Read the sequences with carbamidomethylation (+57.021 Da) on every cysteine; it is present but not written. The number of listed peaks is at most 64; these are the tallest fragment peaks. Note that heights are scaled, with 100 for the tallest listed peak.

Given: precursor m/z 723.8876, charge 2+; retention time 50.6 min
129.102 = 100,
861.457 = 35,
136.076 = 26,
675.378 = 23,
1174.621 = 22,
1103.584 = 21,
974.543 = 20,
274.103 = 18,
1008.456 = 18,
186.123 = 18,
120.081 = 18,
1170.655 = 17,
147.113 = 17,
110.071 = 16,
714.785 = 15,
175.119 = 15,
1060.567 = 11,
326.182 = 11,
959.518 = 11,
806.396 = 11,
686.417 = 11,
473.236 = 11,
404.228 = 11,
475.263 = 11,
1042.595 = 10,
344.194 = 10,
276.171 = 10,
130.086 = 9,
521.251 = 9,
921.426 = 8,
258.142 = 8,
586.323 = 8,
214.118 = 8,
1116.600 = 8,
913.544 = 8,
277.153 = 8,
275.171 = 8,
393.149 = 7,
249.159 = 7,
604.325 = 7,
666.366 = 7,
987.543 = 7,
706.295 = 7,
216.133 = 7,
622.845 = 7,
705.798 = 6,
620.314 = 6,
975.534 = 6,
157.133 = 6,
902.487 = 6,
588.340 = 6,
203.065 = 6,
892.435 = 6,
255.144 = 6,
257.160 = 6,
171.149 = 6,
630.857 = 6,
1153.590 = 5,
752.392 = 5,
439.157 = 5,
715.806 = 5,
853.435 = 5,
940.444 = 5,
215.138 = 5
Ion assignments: 175.119 y1 +R, 404.228 y4 +AAS, 475.263 y5 +A, 675.378 y7 +SI, 861.457 y8 +W, 974.543 y9 +L, 1103.584 y10 +E, 1174.621 y11 +A, 344.194 b4, 473.236 b5 +E, 586.323 b6 +L, 255.144 b3-H2O, 326.182 b4-H2O, 214.118 int. AAA
Interpretation: GSKAELWSIAAASR
Certainty: 0.99
Mods: none
Elemental formula: C63H103N19O20
Calculated monoisotopic mass: 1445.7627 Da
Explained intensity: 28%
Bond coverage: 8 of 13
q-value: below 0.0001
Protein: Enhancer of mRNA-decapping protein 4 (A0A7M7QHE3)
Organism: Nasonia vitripennis
Residues whose order the peaks leave open: G1-K3, S8-I9, A11-S13

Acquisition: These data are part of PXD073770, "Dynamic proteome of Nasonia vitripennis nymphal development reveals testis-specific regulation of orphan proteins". Taxon: Nasonia vitripennis. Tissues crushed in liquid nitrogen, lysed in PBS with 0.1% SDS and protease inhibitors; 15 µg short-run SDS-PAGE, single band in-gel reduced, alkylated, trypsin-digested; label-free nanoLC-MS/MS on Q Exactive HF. The digestion used trypsin. The spectra were recorded on Q Exactive HF.